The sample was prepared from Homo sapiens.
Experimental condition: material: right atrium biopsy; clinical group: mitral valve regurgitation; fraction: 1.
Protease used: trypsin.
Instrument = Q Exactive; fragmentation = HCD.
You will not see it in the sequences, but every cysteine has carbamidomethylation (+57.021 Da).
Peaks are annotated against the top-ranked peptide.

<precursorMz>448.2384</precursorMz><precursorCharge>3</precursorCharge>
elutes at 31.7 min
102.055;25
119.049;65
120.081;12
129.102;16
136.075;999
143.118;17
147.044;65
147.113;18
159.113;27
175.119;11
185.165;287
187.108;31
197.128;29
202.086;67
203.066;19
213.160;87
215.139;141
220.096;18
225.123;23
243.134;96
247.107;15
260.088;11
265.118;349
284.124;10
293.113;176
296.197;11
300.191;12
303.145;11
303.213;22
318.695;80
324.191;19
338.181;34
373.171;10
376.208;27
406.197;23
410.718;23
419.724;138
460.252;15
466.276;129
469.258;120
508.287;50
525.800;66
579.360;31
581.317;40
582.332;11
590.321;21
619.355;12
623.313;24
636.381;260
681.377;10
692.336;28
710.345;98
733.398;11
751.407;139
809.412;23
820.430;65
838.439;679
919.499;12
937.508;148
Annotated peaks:
immonium E 102.055
y(1)-H2O 129.102
immonium Y 136.075
y(1) 147.113
VS-CO internal 159.113
LV-CO internal 185.165
VS internal 187.108
SD internal 203.066
LV internal 213.160
EL-CO internal 215.139
EL-H2O internal 225.123
EL internal 243.134
SDG internal 260.088
a(2) 265.118
b(2) 293.113
LVS internal 300.191
y(2) 303.213
y(5)²⁺ 318.695
SDGL internal 373.171
y(6)²⁺ 376.208
b(3) 406.197
y(7)-H2O²⁺ 410.718
y(7)²⁺ 419.724
y(8)-H2O²⁺ 460.252
y(3) 466.276
y(8)²⁺ 469.258
y(9)²⁺ 525.800
y(4) 579.360
y(10)-H2O²⁺ 581.317
y(10)²⁺ 590.321
y(5)-NH3 619.355
y(5) 636.381
y(6)-H2O 733.398
y(6) 751.407
y(7)-H2O 820.430
y(7) 838.439
y(8)-H2O 919.499
y(8) 937.508
Candidates: {"YELVSDGLYRK": "99%"}
Elemental formula: C61H95N15O19
Calculated mass: 1341.6929 Da
Precursor error: +0.4 ppm
Matched intensity: 87%
Bond coverage: 10 of 10
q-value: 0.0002
Precursor neutral mass: 1341.693 Da
Residues whose order the peaks leave open: none